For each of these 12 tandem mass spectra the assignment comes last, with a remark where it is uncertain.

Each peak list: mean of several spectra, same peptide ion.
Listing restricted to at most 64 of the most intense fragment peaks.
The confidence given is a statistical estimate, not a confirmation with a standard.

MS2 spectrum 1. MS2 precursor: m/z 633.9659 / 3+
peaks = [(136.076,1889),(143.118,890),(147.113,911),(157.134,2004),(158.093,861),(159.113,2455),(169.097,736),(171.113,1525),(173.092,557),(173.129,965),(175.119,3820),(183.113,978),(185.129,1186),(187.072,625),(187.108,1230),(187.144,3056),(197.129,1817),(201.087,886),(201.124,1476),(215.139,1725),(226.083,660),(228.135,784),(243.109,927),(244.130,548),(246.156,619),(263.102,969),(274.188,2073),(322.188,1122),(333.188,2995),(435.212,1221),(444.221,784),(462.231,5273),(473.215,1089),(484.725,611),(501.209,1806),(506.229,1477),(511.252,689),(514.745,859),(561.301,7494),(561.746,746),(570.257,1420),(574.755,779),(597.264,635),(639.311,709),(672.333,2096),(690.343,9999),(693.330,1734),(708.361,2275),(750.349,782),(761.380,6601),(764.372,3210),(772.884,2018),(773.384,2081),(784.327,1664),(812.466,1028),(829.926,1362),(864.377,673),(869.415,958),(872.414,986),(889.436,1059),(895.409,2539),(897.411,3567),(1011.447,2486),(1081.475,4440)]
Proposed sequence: FDTHPEGLNQAEVESAR (99%)
Calculated monoisotopic mass: 1898.8759 Da
Matched intensity: 57%
Order not shown by the fragments: F1-D2, T3-H4, P5-G7
Peak identities: 143.118 [int(GL-28)], 158.093 [y1-17], 171.113 [int(GL)], 173.092 [int(AE-28)], 175.119 [y1], 187.072 [int(EG)], 201.087 [int(AE)], 228.135 [int(LN)], 243.109 [int(NQ)], 246.156 [y2], 263.102 [b2], 333.188 [y3], 444.221 [y4-18], 462.231 [y4], 473.215 [a4], 501.209 [b4], 506.229 [b9^2+], 511.252 [int(PEGLN)], 561.301 [y5], 561.746 [b10-17^2+], 570.257 [b10^2+], 597.264 [b11-17^2+], 639.311 [int(PEGLNQ)], 672.333 [y6-18], 690.343 [y6], 761.380 [y7], 784.327 [b7], 869.415 [a8], 872.414 [y8-17], 889.436 [y8], 897.411 [b8], 1011.447 [b9]

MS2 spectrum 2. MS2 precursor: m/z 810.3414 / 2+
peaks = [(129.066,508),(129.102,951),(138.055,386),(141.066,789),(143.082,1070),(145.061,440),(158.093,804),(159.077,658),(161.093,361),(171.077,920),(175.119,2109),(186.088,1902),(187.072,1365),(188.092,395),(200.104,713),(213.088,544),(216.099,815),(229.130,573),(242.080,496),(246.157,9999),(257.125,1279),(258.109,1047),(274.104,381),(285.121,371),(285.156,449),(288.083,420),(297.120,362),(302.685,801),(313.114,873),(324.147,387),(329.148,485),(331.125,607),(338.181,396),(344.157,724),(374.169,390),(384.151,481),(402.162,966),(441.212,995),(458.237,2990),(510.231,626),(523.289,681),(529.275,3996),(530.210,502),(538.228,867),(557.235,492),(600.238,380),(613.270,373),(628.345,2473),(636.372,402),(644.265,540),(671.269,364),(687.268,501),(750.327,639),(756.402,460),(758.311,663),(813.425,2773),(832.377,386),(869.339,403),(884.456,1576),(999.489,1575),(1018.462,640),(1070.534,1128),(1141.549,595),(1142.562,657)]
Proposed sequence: GDDIHWSM[Oxidation]TGDNQK (60%)
Peak identities: 129.102 [y1-18], 145.061 [a2], 288.083 [b3], 510.231 [a5], 530.210 [b9^2+], 538.228 [b5], 832.377 [y8-64], 1018.462 [y9-64]

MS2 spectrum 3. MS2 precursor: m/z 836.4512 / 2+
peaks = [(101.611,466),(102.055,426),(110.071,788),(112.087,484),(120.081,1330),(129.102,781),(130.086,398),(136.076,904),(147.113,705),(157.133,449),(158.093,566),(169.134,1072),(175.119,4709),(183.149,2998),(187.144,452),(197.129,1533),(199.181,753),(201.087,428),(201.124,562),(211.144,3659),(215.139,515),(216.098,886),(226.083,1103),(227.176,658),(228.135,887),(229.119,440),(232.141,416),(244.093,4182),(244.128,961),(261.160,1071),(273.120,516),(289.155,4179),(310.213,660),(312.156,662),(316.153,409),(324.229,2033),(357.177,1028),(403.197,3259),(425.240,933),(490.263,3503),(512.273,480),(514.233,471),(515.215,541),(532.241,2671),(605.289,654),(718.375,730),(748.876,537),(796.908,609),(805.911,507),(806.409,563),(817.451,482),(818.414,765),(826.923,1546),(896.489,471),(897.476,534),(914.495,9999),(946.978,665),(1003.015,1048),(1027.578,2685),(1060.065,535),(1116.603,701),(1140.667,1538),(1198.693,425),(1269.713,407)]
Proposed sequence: [Formyl]-FINELLPVIDSLDR (99%)
Calculated monoisotopic mass: 1670.8879 Da
Matched intensity: 79%
Order not shown by the fragments: F1-I2, P7-V8, S11-D13
Peak identities: 102.055 [Imm-E], 112.087 [Imm-R-17], 120.081 [Imm-F], 158.093 [y1-17], 169.134 [int(PV-28)], 175.119 [y1], 183.149 [int(LP-28)], 197.129 [int(PV)], 199.181 [int(LL-28)], 201.124 [int(SL)], 211.144 [int(LP)], 216.098 [int(NE-28)], 226.083 [int(NE-18)], 227.176 [int(LL)], 228.135 [int(IN)], 229.119 [int(ID)], 244.093 [int(NE)], 261.160 [a2], 273.120 [y2-17], 289.155 [b2], 310.213 [int(LPV)], 316.153 [int(IDS)], 324.229 [int(LLP)], 357.177 [int(INE)], 403.197 [b3], 425.240 [int(PVID)], 490.263 [y4], 512.273 [int(PVIDS)], 514.233 [b4-18], 515.215 [b4-17], 532.241 [b4], 605.289 [y5], 718.375 [y6], 896.489 [y8-18], 897.476 [y8-17], 914.495 [y8], 1027.578 [y9], 1140.667 [y10]

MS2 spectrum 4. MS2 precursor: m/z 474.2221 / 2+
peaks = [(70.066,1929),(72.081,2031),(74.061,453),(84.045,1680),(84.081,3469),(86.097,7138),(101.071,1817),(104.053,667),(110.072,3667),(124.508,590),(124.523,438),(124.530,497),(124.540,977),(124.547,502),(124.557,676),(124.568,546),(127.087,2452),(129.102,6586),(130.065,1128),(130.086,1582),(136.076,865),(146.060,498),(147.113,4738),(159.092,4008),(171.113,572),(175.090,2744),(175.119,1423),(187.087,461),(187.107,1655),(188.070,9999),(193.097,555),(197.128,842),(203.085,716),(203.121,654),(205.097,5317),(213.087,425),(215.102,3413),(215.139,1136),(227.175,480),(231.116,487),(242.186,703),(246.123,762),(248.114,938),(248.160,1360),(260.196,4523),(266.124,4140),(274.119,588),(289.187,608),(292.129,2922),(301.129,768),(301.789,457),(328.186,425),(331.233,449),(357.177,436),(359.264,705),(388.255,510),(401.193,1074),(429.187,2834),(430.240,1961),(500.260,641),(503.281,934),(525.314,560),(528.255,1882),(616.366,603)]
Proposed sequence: GAHYVQSW (99%)
Calculated monoisotopic mass: 946.4297 Da
Matched intensity: 32%
Order not shown by the fragments: G1-H3
Peak identities: 72.081 [Imm-V], 84.045 [Imm-Q-17], 101.071 [a2], 110.072 [Imm-H], 136.076 [Imm-Y], 159.092 [Imm-W], 187.087 [y1-18], 205.097 [y1], 248.114 [b3-18], 266.124 [b3], 274.119 [y2-18], 292.129 [y2], 401.193 [a4], 429.187 [b4], 500.260 [a5], 528.255 [b5]

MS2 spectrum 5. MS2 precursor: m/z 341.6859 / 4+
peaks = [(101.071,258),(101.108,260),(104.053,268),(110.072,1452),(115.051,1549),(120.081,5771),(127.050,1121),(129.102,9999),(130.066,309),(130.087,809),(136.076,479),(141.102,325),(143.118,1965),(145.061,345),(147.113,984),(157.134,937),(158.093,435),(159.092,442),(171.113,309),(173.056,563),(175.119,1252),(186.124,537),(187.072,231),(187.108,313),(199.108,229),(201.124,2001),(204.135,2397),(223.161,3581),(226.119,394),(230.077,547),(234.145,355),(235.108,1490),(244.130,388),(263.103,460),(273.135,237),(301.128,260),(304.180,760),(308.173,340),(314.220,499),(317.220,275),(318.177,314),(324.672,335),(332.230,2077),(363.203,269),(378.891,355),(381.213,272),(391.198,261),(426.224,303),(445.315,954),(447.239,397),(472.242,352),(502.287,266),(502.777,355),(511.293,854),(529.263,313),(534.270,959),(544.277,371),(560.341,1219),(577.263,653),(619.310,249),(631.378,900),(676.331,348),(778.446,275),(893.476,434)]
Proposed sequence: GGDIKDFADLKGK (99%)
Calculated monoisotopic mass: 1362.7143 Da
Matched intensity: 68%
Order not shown by the fragments: none
Peak identities: 101.108 [Imm-K], 115.051 [b2], 120.081 [Imm-F], 129.102 [y1-18], 130.087 [y1-17], 145.061 [int(GD-28)], 147.113 [y1], 173.056 [int(GD)], 186.124 [y2-18], 187.072 [int(AD)], 187.108 [y2-17], 204.135 [y2], 223.161 [y4^2+], 230.077 [b3], 235.108 [int(DF-28)], 244.130 [int(KD)], 263.103 [int(DF)], 314.220 [y3-18], 332.230 [y3], 378.891 [y10^3+], 381.213 [y7-17^2+], 391.198 [int(KDF)], 445.315 [y4], 447.239 [y8^2+], 472.242 [int(DIKD)], 502.287 [y9-18^2+], 502.777 [y9-17^2+], 511.293 [y9^2+], 560.341 [y5], 631.378 [y6], 778.446 [y7], 893.476 [y8]

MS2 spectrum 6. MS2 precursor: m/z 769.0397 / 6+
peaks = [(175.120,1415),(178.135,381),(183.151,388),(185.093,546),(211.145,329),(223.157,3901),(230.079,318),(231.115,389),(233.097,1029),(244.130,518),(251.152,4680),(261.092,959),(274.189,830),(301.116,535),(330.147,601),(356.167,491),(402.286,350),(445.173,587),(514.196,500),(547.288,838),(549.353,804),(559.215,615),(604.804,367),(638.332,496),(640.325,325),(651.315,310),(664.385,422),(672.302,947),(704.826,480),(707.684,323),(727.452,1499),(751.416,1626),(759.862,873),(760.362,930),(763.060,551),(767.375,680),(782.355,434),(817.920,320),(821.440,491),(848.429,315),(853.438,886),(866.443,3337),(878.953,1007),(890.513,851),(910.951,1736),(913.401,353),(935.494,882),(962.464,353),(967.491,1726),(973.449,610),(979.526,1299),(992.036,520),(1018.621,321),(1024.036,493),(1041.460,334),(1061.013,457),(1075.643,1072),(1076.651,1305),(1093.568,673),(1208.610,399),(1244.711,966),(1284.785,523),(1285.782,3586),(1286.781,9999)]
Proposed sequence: FHHEASIEGGQHLNVNVM[Oxidation]NREM[Oxidation]LLDAM[Oxidation]ENPEKYPQLTIR (90%)
Calculated monoisotopic mass: 4608.1948 Da
Matched intensity: 20%
Order not shown by the fragments: F1-M22, M27-N29, P30-E31, P34-I38
Peak identities: 175.120 [y1], 727.452 [y6], 817.920 [y13^2+], 821.440 [y14-64^2+], 853.438 [y14^2+], 878.953 [y15-64^2+], 890.513 [y7], 910.951 [y15^2+], 935.494 [y16-64^2+], 967.491 [y16^2+], 992.036 [y17-64^2+], 1018.621 [y8], 1024.036 [y17^2+], 1244.711 [y10]

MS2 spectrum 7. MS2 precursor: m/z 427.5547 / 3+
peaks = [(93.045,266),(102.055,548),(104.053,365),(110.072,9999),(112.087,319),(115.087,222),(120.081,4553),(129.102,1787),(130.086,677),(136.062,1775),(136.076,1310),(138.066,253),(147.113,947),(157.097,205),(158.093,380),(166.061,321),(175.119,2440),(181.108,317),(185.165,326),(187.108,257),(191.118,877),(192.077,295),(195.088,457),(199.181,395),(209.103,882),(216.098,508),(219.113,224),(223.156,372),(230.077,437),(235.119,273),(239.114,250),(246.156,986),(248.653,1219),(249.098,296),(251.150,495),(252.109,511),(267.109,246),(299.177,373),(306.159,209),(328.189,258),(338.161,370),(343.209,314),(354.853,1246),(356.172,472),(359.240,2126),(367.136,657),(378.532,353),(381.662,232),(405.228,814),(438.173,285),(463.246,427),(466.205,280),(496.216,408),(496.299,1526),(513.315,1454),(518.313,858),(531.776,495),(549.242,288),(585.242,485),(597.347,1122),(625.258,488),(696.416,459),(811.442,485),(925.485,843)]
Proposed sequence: FAHNDVTHLAR (99%)
Calculated monoisotopic mass: 1279.6422 Da
Matched intensity: 68%
Order not shown by the fragments: none
Peak identities: 110.072 [Imm-H], 112.087 [Imm-R-17], 120.081 [Imm-F], 158.093 [y1-17], 175.119 [y1], 181.108 [int(AH-28)], 191.118 [a2], 209.103 [int(AH)], 219.113 [b2], 223.156 [int(HL-28)], 230.077 [int(ND)], 239.114 [int(TH)], 246.156 [y2], 248.653 [y4^2+], 251.150 [int(HL)], 252.109 [int(HN)], 299.177 [y5^2+], 338.161 [b3-18], 354.853 [y9^3+], 356.172 [b3], 359.240 [y3], 367.136 [int(HND)], 378.532 [y10^3+], 438.173 [int(AHND)], 463.246 [y8^2+], 466.205 [int(HNDV)], 496.299 [y4], 531.776 [y9^2+], 585.242 [b5], 597.347 [y5], 696.416 [y6], 811.442 [y7], 925.485 [y8]

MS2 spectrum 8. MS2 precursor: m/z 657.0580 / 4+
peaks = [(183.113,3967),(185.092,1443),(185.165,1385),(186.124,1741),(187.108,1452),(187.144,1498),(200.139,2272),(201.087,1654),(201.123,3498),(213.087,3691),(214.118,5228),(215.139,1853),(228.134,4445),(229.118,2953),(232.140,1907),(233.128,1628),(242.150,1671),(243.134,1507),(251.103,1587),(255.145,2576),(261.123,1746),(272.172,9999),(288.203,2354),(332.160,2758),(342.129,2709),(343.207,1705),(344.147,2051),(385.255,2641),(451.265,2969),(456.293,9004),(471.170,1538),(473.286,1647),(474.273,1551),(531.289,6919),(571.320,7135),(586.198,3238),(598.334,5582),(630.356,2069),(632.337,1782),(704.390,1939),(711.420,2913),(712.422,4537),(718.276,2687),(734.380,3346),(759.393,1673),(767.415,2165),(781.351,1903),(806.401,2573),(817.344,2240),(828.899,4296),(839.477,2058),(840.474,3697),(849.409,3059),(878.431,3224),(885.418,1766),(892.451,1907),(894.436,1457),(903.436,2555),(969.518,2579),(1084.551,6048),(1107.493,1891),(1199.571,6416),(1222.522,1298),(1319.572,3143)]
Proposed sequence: GAVPYAYTANLGQPDEEDYDAIPR (90%)
Calculated monoisotopic mass: 2624.2031 Da
Matched intensity: 33%
Order not shown by the fragments: G1-V3, P4-A9, N10-Q13, P23-R24
Peak identities: 200.139 [a3], 228.134 [b3], 255.145 [y2-17], 272.172 [y2], 332.160 [int(PYA)], 342.129 [int(PDE)], 385.255 [y3], 456.293 [y4], 471.170 [int(PDEE)], 571.320 [y5], 586.198 [int(PDEED)], 734.380 [y6], 849.409 [y7], 894.436 [b9], 1107.493 [y9], 1222.522 [y10], 1319.572 [y11]

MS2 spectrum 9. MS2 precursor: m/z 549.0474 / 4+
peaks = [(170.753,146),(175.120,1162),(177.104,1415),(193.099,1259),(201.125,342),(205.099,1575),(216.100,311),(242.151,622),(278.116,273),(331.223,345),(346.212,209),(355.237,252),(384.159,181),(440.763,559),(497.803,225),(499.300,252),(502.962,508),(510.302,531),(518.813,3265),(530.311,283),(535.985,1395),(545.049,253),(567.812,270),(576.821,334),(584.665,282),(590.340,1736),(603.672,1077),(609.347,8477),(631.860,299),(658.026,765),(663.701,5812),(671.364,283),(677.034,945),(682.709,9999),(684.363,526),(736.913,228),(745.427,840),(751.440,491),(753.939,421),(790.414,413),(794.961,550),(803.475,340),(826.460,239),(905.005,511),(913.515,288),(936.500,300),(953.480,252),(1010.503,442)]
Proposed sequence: FGYGYVNLKDRPRQPVQR (99%)
Calculated monoisotopic mass: 2192.1603 Da
Matched intensity: 79%
Order not shown by the fragments: N7-D10, P12-Q14, P15-Q17
Peak identities: 175.120 [y1], 177.104 [a2], 205.099 [b2], 278.116 [int(GYG)], 346.212 [y8^3+], 384.159 [int(YGY)], 440.763 [y7^2+], 499.300 [y4], 502.962 [y12^3+], 510.302 [y8-17^2+], 518.813 [y8^2+], 535.985 [y13^3+], 567.812 [y9-17^2+], 590.340 [y14^3+], 609.347 [y15^3+], 631.860 [y10-17^2+], 663.701 [y16^3+], 682.709 [y17^3+], 745.427 [y12-17^2+], 753.939 [y12^2+], 794.961 [y13-17^2+], 803.475 [y13^2+], 905.005 [y15-17^2+], 913.515 [y15^2+]

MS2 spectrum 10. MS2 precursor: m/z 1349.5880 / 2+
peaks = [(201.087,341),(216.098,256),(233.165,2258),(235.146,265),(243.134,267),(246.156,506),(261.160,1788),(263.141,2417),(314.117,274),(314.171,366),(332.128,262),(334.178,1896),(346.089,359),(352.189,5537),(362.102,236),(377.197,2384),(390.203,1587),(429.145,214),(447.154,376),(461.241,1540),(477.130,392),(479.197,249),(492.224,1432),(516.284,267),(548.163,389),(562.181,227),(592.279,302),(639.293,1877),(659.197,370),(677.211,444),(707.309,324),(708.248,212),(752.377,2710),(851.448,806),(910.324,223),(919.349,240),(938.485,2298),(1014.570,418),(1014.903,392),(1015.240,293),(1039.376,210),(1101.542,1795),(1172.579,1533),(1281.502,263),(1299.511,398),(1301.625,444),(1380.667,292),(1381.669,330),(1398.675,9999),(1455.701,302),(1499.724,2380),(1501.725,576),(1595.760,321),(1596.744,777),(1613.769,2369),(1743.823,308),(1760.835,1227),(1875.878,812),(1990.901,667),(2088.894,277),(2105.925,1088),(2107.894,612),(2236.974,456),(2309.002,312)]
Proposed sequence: FIEAMDDDFN[Deamidated]TPEAYSVLFDMAR (99%)
Calculated monoisotopic mass: 2697.1615 Da
Matched intensity: 63%
Order not shown by the fragments: F1-I2, D7-N10, A22-R23
Peak identities: 201.087 [int(EA)], 233.165 [a2], 243.134 [int(IE)], 246.156 [y2], 261.160 [b2], 314.117 [int(EAM-18)], 314.171 [int(IEA)], 332.128 [int(EAM)], 346.089 [int(DDD)], 362.102 [int(MDD)], 377.197 [y3], 390.203 [b3], 447.154 [int(EAMD)], 461.241 [b4], 477.130 [int(MDDD)], 492.224 [y4], 592.279 [b5], 639.293 [y5], 707.309 [b6], 752.377 [y6], 851.448 [y7], 919.349 [b8-18], 938.485 [y8], 1101.542 [y9], 1172.579 [y10], 1301.625 [y11], 1380.667 [y12-18], 1381.669 [y12-18 iso1], 1398.675 [y12], 1499.724 [y13], 1596.744 [y14-18], 1743.823 [y15-18], 2088.894 [y18-18]

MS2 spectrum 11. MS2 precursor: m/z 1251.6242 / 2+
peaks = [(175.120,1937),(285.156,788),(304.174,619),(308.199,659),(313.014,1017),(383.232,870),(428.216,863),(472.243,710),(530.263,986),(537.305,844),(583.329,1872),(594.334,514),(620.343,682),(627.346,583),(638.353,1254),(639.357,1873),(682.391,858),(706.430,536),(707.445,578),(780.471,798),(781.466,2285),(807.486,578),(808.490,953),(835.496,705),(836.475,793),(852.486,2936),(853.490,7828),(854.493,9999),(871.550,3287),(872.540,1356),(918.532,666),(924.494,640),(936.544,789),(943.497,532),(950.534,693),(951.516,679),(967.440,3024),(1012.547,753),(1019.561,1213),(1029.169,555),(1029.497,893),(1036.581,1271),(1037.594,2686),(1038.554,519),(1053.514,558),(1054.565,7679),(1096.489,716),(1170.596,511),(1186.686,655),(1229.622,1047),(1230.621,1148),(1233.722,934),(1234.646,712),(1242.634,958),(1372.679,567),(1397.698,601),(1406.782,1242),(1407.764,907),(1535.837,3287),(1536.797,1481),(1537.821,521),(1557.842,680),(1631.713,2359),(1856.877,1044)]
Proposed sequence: FRAWYQDEGYTVDTIQAVLAR (90%)
Calculated monoisotopic mass: 2501.2339 Da
Matched intensity: 33%
Order not shown by the fragments: F1-R2, A3-D7, G9-Y10, T11-D13, T14-A20
Peak identities: 175.120 [y1], 304.174 [b2], 854.493 [y8-17], 871.550 [y8], 872.540 [y8 iso1], 967.440 [b7], 1096.489 [b8], 1186.686 [y11], 1242.634 [precursor-18^2+], 1406.782 [y13], 1407.764 [y13 iso1], 1535.837 [y14], 1631.713 [b13]

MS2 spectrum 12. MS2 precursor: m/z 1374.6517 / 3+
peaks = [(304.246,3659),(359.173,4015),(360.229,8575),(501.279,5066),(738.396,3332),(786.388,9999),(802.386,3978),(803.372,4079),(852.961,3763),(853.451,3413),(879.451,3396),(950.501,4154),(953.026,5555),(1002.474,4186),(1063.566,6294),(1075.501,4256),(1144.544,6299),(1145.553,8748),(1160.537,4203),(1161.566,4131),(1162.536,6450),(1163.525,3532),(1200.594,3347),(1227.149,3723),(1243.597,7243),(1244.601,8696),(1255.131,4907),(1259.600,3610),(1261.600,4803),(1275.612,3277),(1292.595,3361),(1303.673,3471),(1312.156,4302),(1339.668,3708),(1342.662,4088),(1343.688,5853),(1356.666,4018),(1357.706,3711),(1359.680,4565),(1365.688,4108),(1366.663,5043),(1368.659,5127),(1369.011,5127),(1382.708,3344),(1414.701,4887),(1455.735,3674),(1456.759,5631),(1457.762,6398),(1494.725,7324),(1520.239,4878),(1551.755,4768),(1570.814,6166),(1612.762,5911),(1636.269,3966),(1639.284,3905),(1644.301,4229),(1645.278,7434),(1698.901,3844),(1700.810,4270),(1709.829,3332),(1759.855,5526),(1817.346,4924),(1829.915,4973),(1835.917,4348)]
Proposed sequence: FVLMNTEGQDC[Carbamidomethyl]GFNGGEM[Oxidation]TLSLADRWILAEFNQTIK (85%)
Calculated monoisotopic mass: 4120.9333 Da
Matched intensity: 27%
Order not shown by the fragments: F1-V2, M4-E7, G8-Q9, D10-F13, G15-L20, S21-L22, A23-I27, E30-N32, Q33-K36
Peak identities: 359.173 [int(LMN)], 360.229 [b3], 852.961 [y14^2+], 853.451 [y14^2+ iso1], 879.451 [y7], 950.501 [y8], 953.026 [y16^2+], 1002.474 [b9-18], 1063.566 [y9], 1255.131 [y22^2+], 1292.595 [y34^3+], 1303.673 [y23-17^2+], 1312.156 [y23^2+], 1368.659 [precursor-18^3+], 1369.011 [precursor-17^3+], 1551.755 [y27^2+], 1644.301 [y29^2+], 1817.346 [b32^2+]

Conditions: The sample originates from Escherichia coli. Fragmentation | HCD.